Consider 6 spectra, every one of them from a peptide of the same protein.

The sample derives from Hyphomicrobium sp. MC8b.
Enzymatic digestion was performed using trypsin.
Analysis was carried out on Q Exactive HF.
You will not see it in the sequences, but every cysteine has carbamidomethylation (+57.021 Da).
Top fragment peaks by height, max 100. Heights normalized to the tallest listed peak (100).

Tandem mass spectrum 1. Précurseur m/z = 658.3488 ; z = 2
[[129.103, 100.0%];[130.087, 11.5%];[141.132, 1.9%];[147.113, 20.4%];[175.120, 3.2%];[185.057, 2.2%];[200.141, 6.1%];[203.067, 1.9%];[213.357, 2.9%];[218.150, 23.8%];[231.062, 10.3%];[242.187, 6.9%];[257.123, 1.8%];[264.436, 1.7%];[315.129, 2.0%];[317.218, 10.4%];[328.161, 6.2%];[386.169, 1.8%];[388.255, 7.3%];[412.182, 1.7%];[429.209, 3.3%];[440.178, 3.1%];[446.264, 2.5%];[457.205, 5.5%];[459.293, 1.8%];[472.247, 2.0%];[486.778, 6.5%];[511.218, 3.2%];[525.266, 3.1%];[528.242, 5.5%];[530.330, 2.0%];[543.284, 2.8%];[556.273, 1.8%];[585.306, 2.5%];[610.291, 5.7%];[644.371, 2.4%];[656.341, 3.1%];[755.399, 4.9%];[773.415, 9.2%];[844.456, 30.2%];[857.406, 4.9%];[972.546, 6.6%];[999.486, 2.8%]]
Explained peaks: y1 147.113, y2 218.150, y3 317.218, y4 388.255, y5 459.293, y6 530.330, y7 644.371, y8 773.415, y9 844.456, y10 972.546, y10²⁺ 486.778, b2 231.062, b4 472.247, b5 543.284, b8 857.406, b8²⁺ 429.209, b10 999.486, y1-H2O 129.103, y1-NH3 130.087, y2-H2O 200.141, y8-H2O 755.399, b5-H2O 525.266, a2 203.067, LK internal 242.187, NAA internal 257.123, AEN internal 315.129, NAAA internal 328.161, AENA internal 386.169
Top hit: DDLKAENAAAVAK (confident, 99%)

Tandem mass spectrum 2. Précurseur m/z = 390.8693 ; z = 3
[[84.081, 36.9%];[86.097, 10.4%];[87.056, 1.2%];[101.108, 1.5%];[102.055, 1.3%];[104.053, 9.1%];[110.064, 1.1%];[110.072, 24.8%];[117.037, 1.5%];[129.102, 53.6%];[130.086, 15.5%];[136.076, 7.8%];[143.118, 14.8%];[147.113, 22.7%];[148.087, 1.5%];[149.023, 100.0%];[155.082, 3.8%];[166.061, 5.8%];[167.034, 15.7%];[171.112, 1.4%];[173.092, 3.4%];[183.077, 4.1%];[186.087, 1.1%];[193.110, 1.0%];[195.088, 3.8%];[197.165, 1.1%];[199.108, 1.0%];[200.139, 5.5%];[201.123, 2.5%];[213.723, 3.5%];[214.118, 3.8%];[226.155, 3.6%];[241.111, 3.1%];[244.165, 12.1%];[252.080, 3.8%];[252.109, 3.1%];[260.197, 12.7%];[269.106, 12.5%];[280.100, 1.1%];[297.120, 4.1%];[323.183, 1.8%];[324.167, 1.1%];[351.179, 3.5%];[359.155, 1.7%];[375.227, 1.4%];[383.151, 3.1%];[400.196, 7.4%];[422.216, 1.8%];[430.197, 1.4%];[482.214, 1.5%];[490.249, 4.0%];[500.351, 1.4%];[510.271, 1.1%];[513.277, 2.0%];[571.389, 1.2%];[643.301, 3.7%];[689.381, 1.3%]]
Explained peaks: y1 147.113, y2 260.197, y3 375.227, y4 490.249, y6 689.381, b2 269.106, b4 383.151, b5 482.214, y1-H2O 129.102, y1-NH3 130.086, a2 241.111, GGV internal 214.118, HGG internal 252.109, HGGV internal 351.179, KDD internal 359.155, imm K-NH3 84.081, imm L/I 86.097, imm K 101.108, imm M 104.053, imm H 110.072
Top hit: MHGGVAKDDLK (confident, 99%)

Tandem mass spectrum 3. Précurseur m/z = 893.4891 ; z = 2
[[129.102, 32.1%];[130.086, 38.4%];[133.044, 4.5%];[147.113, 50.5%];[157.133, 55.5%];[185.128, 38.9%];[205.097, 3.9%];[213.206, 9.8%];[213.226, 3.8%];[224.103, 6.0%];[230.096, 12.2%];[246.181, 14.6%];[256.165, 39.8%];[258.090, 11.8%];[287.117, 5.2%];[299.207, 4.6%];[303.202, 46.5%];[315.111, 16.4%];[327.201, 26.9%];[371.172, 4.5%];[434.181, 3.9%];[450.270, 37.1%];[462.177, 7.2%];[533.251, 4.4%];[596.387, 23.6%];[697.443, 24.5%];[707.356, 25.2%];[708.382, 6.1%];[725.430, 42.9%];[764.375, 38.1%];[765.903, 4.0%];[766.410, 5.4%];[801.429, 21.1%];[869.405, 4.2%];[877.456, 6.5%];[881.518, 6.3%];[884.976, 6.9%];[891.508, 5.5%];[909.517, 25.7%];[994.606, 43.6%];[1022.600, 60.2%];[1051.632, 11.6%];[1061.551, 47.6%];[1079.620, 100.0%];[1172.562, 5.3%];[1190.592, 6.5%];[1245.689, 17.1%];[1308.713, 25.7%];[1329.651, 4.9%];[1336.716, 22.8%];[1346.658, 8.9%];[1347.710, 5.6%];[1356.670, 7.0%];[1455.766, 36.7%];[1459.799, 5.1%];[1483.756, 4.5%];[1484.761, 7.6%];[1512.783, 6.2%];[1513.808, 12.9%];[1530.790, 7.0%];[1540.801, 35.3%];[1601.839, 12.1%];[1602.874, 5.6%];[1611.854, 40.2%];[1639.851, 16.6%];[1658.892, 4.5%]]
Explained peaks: y1 147.113, y2 246.181, y3 303.202, y4 450.270, y6 707.356, y7 764.375, y8 877.456, y10 1061.551, y11 1190.592, y13 1459.799, y14 1530.790, y14²⁺ 765.903, y15 1601.839, y15²⁺ 801.429, b2 185.128, b3 256.165, b4 327.201, b6 596.387, b7 725.430, b9 909.517, b10 1022.600, b11 1079.620, b13 1336.716, b14 1483.756, b15 1540.801, b16 1639.851, y1-H2O 129.102, y1-NH3 130.086, y11-H2O 1172.562, y12-NH3 1329.651, y14-H2O 1512.783, y14-NH3 1513.808, b9-H2O 891.508, a2 157.133, a4 299.207, a9 881.518, a10 994.606, a11 1051.632, a13 1308.713, parent-NH3²⁺ 884.976, FG internal 205.097, PC-CO internal 230.096, PC internal 258.090, GPC internal 315.111, GPCF internal 462.177, imm C(cam) 133.044, y14²⁺ M+1 766.410, b14 M+1 1484.761
Top hit: AIAALREPSLGPCFGVK (confident, 99%)

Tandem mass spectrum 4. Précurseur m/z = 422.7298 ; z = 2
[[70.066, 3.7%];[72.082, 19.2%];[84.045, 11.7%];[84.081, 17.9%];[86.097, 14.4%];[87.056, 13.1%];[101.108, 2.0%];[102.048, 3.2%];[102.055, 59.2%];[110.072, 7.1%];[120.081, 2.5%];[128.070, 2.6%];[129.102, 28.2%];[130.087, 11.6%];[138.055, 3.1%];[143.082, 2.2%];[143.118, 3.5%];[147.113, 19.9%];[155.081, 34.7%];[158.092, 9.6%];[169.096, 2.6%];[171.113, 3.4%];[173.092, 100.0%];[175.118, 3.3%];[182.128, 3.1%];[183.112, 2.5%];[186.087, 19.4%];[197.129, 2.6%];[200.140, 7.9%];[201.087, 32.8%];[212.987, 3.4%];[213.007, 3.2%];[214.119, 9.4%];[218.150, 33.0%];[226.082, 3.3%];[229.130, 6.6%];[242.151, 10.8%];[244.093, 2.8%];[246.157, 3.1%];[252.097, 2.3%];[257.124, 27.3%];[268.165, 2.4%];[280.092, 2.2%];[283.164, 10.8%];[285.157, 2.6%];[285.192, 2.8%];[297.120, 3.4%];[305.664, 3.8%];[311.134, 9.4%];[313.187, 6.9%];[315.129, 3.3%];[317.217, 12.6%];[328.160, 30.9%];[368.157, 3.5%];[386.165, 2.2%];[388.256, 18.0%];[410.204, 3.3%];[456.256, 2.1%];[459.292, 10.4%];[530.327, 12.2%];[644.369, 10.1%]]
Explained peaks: y1 147.113, y2 218.150, y3 317.217, y4 388.256, y5 459.292, y6 530.327, y7 644.369, b2 201.087, b3 315.129, b4 386.165, y1-H2O 129.102, y1-NH3 130.087, y2-H2O 200.140, b3-H2O 297.120, b4-H2O 368.157, a2 173.092, AA internal 143.082, AV-CO internal 143.118, NA-CO internal 158.092, AV internal 171.113, NA internal 186.087, AAA internal 214.119, EN-H2O internal 226.082, AAV internal 242.151, EN internal 244.093, NAA internal 257.124, AAAV internal 313.187, NAAA internal 328.160, imm V 72.082, imm E-H2O 84.045, imm K-NH3 84.081, imm N 87.056, imm K 101.108, imm E 102.055
Top hit: AENAAAVAK (confident, 99%)

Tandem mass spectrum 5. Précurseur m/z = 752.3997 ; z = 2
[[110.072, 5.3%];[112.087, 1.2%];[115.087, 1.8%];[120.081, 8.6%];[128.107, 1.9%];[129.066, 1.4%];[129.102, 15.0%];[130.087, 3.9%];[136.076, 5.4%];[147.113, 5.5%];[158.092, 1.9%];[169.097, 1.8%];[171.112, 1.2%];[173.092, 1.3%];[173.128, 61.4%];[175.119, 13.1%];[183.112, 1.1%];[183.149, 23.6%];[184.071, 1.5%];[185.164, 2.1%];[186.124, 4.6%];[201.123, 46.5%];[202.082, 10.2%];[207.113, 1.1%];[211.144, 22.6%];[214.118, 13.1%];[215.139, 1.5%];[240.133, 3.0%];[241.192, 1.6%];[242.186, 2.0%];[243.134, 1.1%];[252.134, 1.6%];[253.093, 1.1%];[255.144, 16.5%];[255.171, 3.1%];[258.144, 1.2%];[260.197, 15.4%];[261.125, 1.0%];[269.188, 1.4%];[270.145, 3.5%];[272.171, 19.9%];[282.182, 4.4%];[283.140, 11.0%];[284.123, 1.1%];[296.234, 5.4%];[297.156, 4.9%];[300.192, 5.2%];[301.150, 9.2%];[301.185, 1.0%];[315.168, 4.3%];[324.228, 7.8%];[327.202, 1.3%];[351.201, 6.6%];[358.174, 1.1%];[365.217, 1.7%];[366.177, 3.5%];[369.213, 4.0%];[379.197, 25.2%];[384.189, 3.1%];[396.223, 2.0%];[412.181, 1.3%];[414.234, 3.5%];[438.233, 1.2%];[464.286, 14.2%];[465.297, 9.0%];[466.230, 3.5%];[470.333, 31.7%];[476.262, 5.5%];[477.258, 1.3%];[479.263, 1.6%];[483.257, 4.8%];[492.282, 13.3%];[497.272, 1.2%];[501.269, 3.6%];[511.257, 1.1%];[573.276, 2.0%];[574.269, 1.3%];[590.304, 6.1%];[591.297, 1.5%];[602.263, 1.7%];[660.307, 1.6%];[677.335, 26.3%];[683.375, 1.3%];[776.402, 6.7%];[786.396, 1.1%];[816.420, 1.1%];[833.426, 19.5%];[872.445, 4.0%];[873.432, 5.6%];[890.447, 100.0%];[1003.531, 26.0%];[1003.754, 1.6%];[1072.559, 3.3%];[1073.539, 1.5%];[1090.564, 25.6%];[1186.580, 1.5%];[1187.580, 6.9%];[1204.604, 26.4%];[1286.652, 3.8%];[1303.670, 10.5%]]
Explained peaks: y1 175.119, y2 272.171, y4 476.262, y5 590.304, y6 677.335, y7 776.402, y8 833.426, y9 890.447, y10 1003.531, y11 1090.564, y12 1204.604, y13 1303.670, b2 201.123, b3 300.192, b4 414.234, b5 501.269, y1-NH3 158.092, y2-NH3 255.144, y5-NH3 573.276, y6-NH3 660.307, y11-H2O 1072.559, y11-NH3 1073.539, y12-NH3 1187.580, y13-NH3 1286.652, b2-H2O 183.112, b3-H2O 282.182, b4-H2O 396.223, b5-H2O 483.257, a2 173.128, LG internal 171.112, NS-H2O internal 184.071, VN-CO internal 186.124, NS internal 202.082, VN internal 214.118, SLG-H2O internal 240.133, SLG internal 258.144, VNS-H2O internal 283.140, NSL-H2O internal 297.156, VNS internal 301.150, NSL internal 315.168, IVN internal 327.202, GVSN internal 358.174, imm R-NH3 112.087, imm F 120.081
Top hit: SIVNSLGGVSNGFPR (confident, 99%)

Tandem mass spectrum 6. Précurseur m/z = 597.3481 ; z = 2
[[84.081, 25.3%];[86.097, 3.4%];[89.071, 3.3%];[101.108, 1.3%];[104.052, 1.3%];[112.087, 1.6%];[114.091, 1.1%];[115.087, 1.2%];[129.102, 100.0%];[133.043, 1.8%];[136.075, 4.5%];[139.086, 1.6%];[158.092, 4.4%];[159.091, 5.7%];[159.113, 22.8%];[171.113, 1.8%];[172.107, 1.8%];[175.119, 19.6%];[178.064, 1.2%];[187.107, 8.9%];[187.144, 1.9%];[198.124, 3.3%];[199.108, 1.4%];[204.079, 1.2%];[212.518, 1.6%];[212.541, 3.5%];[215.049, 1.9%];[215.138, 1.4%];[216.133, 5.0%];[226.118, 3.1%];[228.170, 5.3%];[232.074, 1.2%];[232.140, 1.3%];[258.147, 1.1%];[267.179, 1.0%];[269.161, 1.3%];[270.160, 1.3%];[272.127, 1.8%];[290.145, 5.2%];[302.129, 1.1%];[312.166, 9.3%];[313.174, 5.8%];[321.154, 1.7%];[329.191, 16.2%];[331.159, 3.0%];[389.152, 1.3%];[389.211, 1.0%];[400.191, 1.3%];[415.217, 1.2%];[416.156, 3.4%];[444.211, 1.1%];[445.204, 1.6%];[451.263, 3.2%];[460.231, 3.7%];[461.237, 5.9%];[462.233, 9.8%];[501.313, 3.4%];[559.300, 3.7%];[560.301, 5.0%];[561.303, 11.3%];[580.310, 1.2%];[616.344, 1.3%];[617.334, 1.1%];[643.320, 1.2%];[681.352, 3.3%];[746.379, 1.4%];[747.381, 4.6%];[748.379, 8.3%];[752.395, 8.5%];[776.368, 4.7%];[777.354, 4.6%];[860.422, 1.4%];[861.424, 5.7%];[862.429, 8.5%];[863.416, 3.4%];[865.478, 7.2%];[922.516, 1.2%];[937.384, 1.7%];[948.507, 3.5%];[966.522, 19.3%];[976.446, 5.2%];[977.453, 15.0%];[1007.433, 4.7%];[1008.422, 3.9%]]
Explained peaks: y1 175.119, y3 451.263, y4 580.310, y5 681.352, y6 752.395, y7 865.478, y8 966.522, b2 228.170, y1-NH3 158.092, y2-NH3 321.154, y8-H2O 948.507, imm K-NH3 84.081, imm L/I 86.097, imm K 101.108, imm R-NH3 112.087, imm Y 136.075
Top hit: VKTIATEIYR (confident, 99%)
Probable co-eluting peptide: SVACCDLVNR [z=2] - b2 187.107, b3 258.147, y4 501.313, y5 616.344, y6 776.368, y8 1007.433

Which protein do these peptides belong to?
Formate--tetrahydrofolate ligase (fhs, A0A1I7NRS2, Hyphomicrobium facile).

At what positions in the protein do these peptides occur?
AIAALREPSLGPCFGVK (91-107), SIVNSLGGVSNGFPR (178-192), MHGGVAKDDLK (338-348), DDLKAENAAAVAK (345-357), AENAAAVAK (349-357), VKTIATEIYR (450-459).

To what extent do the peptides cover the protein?
Covered residues: 62/558 (11%).